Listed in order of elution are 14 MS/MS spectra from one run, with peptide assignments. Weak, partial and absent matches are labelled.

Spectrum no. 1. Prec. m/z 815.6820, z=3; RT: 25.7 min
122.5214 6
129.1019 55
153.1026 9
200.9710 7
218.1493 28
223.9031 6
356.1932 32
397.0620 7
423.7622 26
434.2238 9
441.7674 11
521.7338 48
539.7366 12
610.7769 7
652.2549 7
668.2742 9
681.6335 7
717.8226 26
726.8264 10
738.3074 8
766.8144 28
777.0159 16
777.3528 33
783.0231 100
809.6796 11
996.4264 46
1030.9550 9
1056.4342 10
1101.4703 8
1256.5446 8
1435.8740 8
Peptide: KSAS[Phospho]PEVSEGHENQHGQESEAK
Confidence in the match: 0.80
Next best: KS[Phospho]ASPEVSEGHENQHGQESEAK (0.10)
Labelled peaks under the best match: 129.1019 y1-H2O | 218.1493 y2 | 356.1932 b4-H3PO4 | 434.2238 y4 | 610.7769 b12-H3PO4++ | 783.0231 prec-H3PO4+++ | 809.6796 prec-H2O+++ | 996.4264 y18++ | 1030.9550 y19-H3PO4++ | 1256.5446 y11

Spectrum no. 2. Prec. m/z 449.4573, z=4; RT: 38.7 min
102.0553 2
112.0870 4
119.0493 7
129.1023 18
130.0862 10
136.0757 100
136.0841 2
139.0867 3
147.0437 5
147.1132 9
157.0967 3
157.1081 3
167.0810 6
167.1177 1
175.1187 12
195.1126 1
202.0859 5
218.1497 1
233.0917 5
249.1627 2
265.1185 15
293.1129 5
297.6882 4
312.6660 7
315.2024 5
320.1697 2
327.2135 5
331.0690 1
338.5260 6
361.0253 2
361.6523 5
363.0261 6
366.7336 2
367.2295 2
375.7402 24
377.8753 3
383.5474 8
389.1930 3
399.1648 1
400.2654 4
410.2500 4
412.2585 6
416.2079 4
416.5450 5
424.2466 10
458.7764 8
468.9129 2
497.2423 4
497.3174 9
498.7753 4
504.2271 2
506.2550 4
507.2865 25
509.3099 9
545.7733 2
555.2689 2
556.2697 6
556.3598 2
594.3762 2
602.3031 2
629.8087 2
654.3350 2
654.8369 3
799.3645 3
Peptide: YEPSDKDRQS[Phospho]PPPAK
Confidence in the match: 0.90
Next best: YEPS[Phospho]DKDRQSPPPAK (0.05)
Labelled peaks under the best match: 102.0553 immonium E | 112.0870 immonium R-NH3 | 129.1023 y1-H2O | 130.0862 y1-NH3 | 136.0757 immonium Y | 147.1132 y1 | 218.1497 y2 | 265.1185 a2 | 293.1129 b2 | 315.2024 y3 | 412.2585 y4 | 509.3099 y5 | 602.3031 y10++ | 654.3350 y12-H3PO4++

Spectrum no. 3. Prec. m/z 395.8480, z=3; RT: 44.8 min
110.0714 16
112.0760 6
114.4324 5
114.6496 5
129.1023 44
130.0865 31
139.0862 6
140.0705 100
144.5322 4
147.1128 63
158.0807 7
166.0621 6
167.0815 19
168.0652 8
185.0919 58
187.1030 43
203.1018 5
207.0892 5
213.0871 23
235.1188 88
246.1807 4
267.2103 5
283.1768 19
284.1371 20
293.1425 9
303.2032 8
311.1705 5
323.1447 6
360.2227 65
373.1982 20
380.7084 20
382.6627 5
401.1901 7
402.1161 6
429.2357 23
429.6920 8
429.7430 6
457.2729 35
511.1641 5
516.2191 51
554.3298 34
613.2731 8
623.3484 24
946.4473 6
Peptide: ETPHS[Phospho]PPGGVK
Confidence in the match: 0.99
Labelled peaks: 110.0714 immonium H | 129.1023 y1-H2O | 130.0865 y1-NH3 | 147.1128 y1 | 203.1018 a2 | 213.0871 b2-H2O | 246.1807 y2 | 303.2032 y3 | 311.1705 internal PGGV | 360.2227 y4 | 380.7084 y8-H3PO4++ | 402.1161 internal PHS[Phospho] | 429.2357 y9-H3PO4++ | 429.6920 y8++ | 457.2729 y5 | 554.3298 y6 | 623.3484 y7-H3PO4

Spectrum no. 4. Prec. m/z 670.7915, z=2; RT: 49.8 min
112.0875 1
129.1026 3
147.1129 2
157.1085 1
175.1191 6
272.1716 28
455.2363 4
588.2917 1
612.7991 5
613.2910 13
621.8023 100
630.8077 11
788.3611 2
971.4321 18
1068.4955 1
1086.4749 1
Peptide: RSSAWAEGGS[Phospho]PR
Confidence in the match: 0.90
Labelled peaks: 112.0875 immonium R-NH3 | 157.1085 y1-H2O | 175.1191 y1 | 272.1716 y2 | 455.2363 y5-H3PO4 | 588.2917 b5 | 621.8023 prec-H3PO4++ | 788.3611 b7 | 971.4321 b10-H3PO4 | 1068.4955 b11-H3PO4 | 1086.4749 y11-H3PO4

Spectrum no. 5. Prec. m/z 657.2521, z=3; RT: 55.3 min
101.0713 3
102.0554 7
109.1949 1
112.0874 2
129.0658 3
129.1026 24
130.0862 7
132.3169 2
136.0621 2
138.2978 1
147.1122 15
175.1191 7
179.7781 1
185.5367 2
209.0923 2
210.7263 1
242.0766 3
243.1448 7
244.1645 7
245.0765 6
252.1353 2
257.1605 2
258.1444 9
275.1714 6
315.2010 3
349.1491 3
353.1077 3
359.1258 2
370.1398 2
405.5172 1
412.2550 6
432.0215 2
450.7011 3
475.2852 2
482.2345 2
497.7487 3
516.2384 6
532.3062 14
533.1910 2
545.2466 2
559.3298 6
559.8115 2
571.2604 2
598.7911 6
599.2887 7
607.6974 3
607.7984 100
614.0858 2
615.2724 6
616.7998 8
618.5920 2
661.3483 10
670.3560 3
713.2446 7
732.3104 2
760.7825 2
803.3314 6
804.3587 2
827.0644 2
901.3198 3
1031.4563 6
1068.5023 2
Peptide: KNS[Phospho]STDQGS[Phospho]DEEGSLQK
Confidence in the match: 0.50
Next best: KNSS[Phospho]TDQGS[Phospho]DEEGSLQK (0.35); KNSST[Phospho]DQGS[Phospho]DEEGSLQK (0.10)
Labelled peaks under the best match: 101.0713 immonium Q | 102.0554 immonium E | 129.1026 y1-H2O | 130.0862 y1-NH3 | 147.1122 y1 | 243.1448 b2 | 257.1605 y2-H2O | 258.1444 y2-NH3 | 275.1714 y2 | 475.2852 y4 | 516.2384 y10-H3PO4++ | 532.3062 y5 | 615.2724 b6-H3PO4 | 661.3483 y6 | 713.2446 b6 | 1031.4563 y10-H3PO4

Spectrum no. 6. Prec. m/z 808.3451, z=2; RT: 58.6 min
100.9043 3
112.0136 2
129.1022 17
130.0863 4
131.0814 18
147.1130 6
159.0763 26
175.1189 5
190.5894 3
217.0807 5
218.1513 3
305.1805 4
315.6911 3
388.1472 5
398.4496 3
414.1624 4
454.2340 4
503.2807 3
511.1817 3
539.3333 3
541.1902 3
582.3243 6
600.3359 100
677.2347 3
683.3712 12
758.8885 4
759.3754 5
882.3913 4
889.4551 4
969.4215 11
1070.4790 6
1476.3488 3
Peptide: SATDGNTSTT[Phospho]PPTSAK
Confidence in the match: 0.95
Labelled peaks: 129.1022 y1-H2O | 130.0863 y1-NH3 | 131.0814 a2 | 147.1130 y1 | 159.0763 b2 | 217.0807 internal TD | 218.1513 y2 | 305.1805 y3 | 388.1472 internal TDGN | 414.1624 b5-H2O | 503.2807 y5 | 582.3243 y6-H2O | 600.3359 y6 | 683.3712 y7-H3PO4 | 882.3913 y8 | 969.4215 y9 | 1070.4790 y10

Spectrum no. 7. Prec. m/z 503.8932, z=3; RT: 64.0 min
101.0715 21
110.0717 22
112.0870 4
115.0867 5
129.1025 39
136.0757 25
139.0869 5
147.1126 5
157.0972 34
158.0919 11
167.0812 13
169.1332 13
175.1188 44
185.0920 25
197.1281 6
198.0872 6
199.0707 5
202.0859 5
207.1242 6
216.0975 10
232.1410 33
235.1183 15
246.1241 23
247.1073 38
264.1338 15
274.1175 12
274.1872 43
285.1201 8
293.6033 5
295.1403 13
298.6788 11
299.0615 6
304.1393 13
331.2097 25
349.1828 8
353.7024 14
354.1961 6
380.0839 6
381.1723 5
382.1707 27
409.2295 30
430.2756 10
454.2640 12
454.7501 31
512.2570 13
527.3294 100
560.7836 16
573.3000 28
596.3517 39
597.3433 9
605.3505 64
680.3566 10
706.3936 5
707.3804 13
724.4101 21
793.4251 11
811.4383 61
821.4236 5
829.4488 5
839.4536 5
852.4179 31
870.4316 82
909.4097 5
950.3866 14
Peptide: QYPDS[Phospho]PHPVPHR
Confidence in the match: 0.99
Labelled peaks: 101.0715 a1 | 110.0717 immonium H | 112.0870 immonium R-NH3 | 136.0757 immonium Y | 158.0919 y1-NH3 | 175.1188 y1 | 264.1338 a2 | 274.1175 b2-H2O | 380.0839 internal PDS[Phospho] | 409.2295 y3 | 454.7501 y8-H3PO4++ | 512.2570 y9-H3PO4++ | 560.7836 y10-H3PO4++ | 605.3505 y5 | 839.4536 y7

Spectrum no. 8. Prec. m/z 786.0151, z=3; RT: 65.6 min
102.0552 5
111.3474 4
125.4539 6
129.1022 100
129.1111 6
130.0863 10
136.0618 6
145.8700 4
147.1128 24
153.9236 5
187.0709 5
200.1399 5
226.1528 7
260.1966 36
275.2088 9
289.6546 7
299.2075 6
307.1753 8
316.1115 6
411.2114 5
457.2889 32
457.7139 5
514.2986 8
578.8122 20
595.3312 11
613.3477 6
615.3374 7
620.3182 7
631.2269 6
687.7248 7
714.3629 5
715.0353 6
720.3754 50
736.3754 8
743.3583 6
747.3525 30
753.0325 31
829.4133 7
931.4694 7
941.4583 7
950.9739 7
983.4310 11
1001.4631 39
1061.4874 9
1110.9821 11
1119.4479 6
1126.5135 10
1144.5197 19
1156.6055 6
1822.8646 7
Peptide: KAVAEEDNGSIGEETDSS[Phospho]PGRK
Confidence in the match: 0.70
Next best: KAVAEEDNGSIGEETDS[Phospho]SPGRK (0.20)
Labelled peaks under the best match: 102.0552 immonium E | 129.1022 y1-H2O | 130.0863 y1-NH3 | 147.1128 y1 | 200.1399 b2 | 299.2075 b3 | 307.1753 y6-H3PO4++ | 457.2889 y4 | 457.7139 b9++ | 613.3477 y6-H3PO4 | 743.3583 b7 | 829.4133 y8-H3PO4 | 1001.4631 b10 | 1144.5197 y11-H3PO4

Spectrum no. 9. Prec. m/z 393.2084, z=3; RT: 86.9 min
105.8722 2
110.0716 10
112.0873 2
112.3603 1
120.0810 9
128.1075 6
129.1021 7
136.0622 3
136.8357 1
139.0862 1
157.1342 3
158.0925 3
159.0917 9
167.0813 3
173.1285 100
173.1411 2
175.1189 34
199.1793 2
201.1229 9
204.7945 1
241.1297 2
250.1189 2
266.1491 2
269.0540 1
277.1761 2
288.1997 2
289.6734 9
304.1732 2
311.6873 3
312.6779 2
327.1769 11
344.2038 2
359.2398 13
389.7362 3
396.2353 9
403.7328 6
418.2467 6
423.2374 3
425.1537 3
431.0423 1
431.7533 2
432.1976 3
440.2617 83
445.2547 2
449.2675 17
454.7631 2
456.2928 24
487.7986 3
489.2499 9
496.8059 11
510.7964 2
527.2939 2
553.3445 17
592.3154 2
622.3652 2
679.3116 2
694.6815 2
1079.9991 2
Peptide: SLTRS[Phospho]PPAIR
Confidence in the match: 0.99
Labelled peaks: 112.0873 immonium R-NH3 | 158.0925 y1-NH3 | 173.1285 a2 | 175.1189 y1 | 201.1229 b2 | 266.1491 internal PPA | 277.1761 y5++ | 288.1997 y2 | 311.6873 y6-H3PO4++ | 312.6779 b6-H3PO4++ | 359.2398 y3 | 389.7362 y7-H3PO4++ | 425.1537 internal TRS[Phospho] | 440.2617 b4-H2O | 456.2928 y4 | 489.2499 y8++ | 496.8059 y9-H3PO4++ | 527.2939 b5-H3PO4 | 553.3445 y5 | 622.3652 y6-H3PO4

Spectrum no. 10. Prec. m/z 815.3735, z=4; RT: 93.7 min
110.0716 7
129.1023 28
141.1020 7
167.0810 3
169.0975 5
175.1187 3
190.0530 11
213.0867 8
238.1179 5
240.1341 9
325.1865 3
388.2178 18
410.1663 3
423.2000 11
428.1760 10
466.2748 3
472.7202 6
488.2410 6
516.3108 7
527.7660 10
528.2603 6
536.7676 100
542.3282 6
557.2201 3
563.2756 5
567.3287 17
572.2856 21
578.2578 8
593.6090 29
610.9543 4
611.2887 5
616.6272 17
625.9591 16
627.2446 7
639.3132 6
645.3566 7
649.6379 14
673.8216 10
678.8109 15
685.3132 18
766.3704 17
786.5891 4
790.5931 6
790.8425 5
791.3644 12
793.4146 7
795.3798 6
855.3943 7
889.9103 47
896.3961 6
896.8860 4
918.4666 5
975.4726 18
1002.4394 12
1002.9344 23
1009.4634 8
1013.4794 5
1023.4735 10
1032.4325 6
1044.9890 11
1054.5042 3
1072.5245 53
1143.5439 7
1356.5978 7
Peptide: [Acetyl]-M[Oxidation]EEGGRDKAPVQPQQS[Phospho]PAAAPGGTDEKPSGK
Confidence in the match: 0.90
Labelled peaks: 129.1023 y1-H2O | 141.1020 internal AP-CO | 169.0975 internal AP | 190.0530 b1 | 240.1341 internal PAA | 325.1865 internal PVQ | 388.2178 y4 | 428.1760 internal PGGTD | 488.2410 y10++ | 516.3108 y5 | 527.7660 y11-H2O++ | 528.2603 y11-NH3++ | 536.7676 y11++ | 557.2201 internal PGGTDE | 563.2756 y12-H2O++ | 572.2856 y12++ | 645.3566 y6 | 678.8109 b12++ | 791.3644 b14++ | 855.3943 b15++ | 889.9103 b16-H3PO4++ | 918.4666 y9 | 975.4726 y10 | 1009.4634 b19-H3PO4++ | 1032.4325 b9 | 1044.9890 b20-H3PO4++ | 1054.5042 y11-H2O | 1072.5245 y11 | 1143.5439 y12 | 1356.5978 b12

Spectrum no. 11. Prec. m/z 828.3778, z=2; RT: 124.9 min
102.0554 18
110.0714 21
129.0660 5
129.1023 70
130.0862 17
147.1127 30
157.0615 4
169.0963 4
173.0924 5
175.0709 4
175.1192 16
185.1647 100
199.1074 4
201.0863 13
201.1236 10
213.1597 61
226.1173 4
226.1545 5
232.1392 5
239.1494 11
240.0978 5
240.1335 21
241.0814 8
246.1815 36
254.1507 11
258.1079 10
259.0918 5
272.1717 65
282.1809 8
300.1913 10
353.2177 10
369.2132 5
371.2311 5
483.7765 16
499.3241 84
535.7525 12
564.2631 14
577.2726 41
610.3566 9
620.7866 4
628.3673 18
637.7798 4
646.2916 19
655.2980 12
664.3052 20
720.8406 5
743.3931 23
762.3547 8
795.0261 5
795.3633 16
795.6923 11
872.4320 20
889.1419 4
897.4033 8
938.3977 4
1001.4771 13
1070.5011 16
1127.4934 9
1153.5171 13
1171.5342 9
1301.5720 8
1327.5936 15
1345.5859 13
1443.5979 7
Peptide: VLSSTS[Phospho]EEDEPGVVK
Confidence in the match: 0.95
Labelled peaks: 102.0554 immonium E | 129.1023 y1-H2O | 130.0862 y1-NH3 | 147.1127 y1 | 157.0615 internal SS-H2O | 175.0709 internal SS | 185.1647 a2 | 201.1236 internal LS | 213.1597 b2 | 241.0814 internal EE-H2O | 246.1815 y2 | 254.1507 internal PGV | 259.0918 internal EE | 282.1809 b3-H2O | 300.1913 b3 | 353.2177 internal PGVV | 369.2132 b4-H2O | 499.3241 y5 | 535.7525 y10-H3PO4++ | 610.3566 y6-H2O | 628.3673 y6 | 743.3931 y7 | 872.4320 y8 | 1001.4771 y9 | 1070.5011 y10-H3PO4 | 1443.5979 y13

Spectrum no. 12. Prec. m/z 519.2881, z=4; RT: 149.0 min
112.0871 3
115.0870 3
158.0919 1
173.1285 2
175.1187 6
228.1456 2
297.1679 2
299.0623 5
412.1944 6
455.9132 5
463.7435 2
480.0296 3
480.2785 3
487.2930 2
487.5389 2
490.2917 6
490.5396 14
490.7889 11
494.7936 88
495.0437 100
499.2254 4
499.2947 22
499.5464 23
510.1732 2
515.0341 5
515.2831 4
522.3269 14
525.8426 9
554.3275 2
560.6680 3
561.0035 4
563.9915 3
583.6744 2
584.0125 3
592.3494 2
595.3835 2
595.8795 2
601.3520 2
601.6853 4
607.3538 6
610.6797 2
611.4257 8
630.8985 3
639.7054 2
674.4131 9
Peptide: RAS[Phospho]DSLSARPSVRPLLLR
Confidence in the match: 0.85
Labelled peaks: 112.0871 immonium R-NH3 | 158.0919 y1-NH3 | 175.1187 y1 | 228.1456 b2 | 297.1679 b3-H3PO4 | 412.1944 b4-H3PO4 | 463.7435 b9-H3PO4++ | 494.7936 prec-H3PO4++++ | 495.0437 prec-H3PO4++++ M+1 | 499.2254 b5-H3PO4 | 510.1732 b4 | 515.0341 prec-NH3++++ | 515.2831 prec-NH3++++ M+1 | 522.3269 y14+++ | 525.8426 y9++ | 560.6680 y15+++ | 561.0035 y15+++ M+1 | 595.3835 y10-NH3++ | 595.8795 y10-NH3++ M+1 | 611.4257 y5 | 630.8985 y11-NH3++ | 674.4131 y12-NH3++

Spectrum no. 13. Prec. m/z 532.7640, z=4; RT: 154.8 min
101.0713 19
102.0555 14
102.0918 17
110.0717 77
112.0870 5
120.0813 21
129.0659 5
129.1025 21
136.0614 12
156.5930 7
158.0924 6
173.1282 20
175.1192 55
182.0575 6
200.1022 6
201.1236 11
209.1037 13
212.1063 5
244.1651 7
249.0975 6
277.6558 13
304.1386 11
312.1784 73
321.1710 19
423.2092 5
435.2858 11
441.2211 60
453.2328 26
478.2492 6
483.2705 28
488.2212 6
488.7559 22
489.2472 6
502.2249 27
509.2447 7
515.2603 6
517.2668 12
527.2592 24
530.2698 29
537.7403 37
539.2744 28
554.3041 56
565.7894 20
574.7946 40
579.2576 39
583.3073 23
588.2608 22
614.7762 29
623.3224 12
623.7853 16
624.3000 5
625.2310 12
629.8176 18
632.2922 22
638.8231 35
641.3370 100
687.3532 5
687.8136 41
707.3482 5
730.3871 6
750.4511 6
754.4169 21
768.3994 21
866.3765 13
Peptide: RVS[Phospho]SDLQHATAQLSLEHR
Confidence in the match: 0.55
Next best: RVSS[Phospho]DLQHATAQLSLEHR (0.45)
Labelled peaks under the best match: 101.0713 immonium Q | 102.0555 immonium E | 110.0717 immonium H | 112.0870 immonium R-NH3 | 156.5930 y2++ | 158.0924 y1-NH3 | 173.1282 internal LS-CO | 175.1192 y1 | 200.1022 internal AQ | 201.1236 internal LS | 209.1037 internal HA | 212.1063 y3-H2O++ | 277.6558 y4++ | 312.1784 y2 | 321.1710 y5++ | 423.2092 y3-H2O | 441.2211 y3 | 453.2328 b8-H3PO4++ | 488.7559 b9-H3PO4++ | 502.2249 b8++ | 527.2592 b5-H3PO4 | 537.7403 b9++ | 539.2744 b10-H3PO4++ | 554.3041 y4 | 574.7946 b11-H3PO4++ | 579.2576 b10-H2O++ | 588.2608 b10++ | 614.7762 b11-H2O++ | 623.3224 y5-H2O | 623.7853 b11++ | 625.2310 b5 | 638.8231 b12-H3PO4++ | 641.3370 y5 | 687.3532 y12-NH3++ | 687.8136 b12++ | 754.4169 y6 | 768.3994 b7-H3PO4 | 866.3765 b7

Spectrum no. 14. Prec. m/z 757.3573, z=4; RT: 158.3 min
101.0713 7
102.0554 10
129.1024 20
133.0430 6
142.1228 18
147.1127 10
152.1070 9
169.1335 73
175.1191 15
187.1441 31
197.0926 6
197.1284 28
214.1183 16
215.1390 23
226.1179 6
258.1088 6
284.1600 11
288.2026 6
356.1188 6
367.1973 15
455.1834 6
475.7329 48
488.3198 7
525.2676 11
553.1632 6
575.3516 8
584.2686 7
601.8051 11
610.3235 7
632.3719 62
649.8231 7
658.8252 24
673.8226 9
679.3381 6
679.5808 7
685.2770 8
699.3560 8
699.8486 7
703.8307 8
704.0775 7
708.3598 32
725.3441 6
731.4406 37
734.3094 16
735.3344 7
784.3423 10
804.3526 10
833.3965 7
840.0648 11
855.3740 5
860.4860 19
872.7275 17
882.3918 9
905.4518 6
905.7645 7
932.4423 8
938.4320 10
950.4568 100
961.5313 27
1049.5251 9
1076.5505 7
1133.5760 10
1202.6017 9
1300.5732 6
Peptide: LTPVSLSNS[Phospho]PIKGADC[Carbamidomethyl]QEVPQDKDGYK
Confidence in the match: 0.50
Next best: LTPVS[Phospho]LSNSPIKGADC[Carbamidomethyl]QEVPQDKDGYK (0.20); LTPVSLS[Phospho]NSPIKGADC[Carbamidomethyl]QEVPQDKDGYK (0.15)
Labelled peaks under the best match: 101.0713 immonium Q | 102.0554 immonium E | 129.1024 y1-H2O | 133.0430 immonium C(cam) | 147.1127 y1 | 187.1441 a2 | 197.1284 b2-H2O | 215.1390 b2 | 284.1600 internal PVS | 367.1973 y3 | 475.7329 y8++ | 525.2676 y9++ | 584.2686 internal PQDKD | 610.3235 y5 | 679.3381 b13-NH3++ | 703.8307 y25++++ | 704.0775 y25++++ M+1 | 725.3441 y6 | 855.3740 y15++ | 872.7275 y23+++ | 932.4423 y8-H2O | 950.4568 y8 | 1049.5251 y9

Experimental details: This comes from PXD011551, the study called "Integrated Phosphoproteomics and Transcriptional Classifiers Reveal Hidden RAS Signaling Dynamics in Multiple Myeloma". Species: Homo sapiens. Sample conditions: health: multiple myeloma; strain: AMO-1; extract: phosphopeptide enrichment (Fe3+-IMAC). Peptides were produced with trypsin as the protease. Setup: Q Exactive Plus, HCD.